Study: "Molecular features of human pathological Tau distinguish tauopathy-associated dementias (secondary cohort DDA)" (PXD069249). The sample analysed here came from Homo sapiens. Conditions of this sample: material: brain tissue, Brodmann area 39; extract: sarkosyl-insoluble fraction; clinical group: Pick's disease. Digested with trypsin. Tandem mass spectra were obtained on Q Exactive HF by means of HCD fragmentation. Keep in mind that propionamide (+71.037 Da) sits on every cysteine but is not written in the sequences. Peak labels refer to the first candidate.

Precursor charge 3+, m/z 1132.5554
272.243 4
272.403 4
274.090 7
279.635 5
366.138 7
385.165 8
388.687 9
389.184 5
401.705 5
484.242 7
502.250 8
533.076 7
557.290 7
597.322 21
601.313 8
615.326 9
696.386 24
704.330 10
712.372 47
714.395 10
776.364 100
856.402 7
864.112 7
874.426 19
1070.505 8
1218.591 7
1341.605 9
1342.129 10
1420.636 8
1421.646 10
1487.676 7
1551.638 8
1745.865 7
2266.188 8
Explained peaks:
776.364,y7
388.687,y7++
1218.591,y11
1420.636,y13
1341.605,y26++
502.250,b5
615.326,b6
714.395,b7
1745.865,b18
1487.676,y14-CH4SO
484.242,b5-H2O
597.322,b6-H2O
696.386,b7-H2O
385.165,int PGTE
389.184,int SAVM
1421.646,y13 isotope
Best hit: ATLTDLVPGTEYGVGISAVMN(deam)SQQSVPATM(ox)NAR, very low
Precursor neutral mass: 3394.644 Da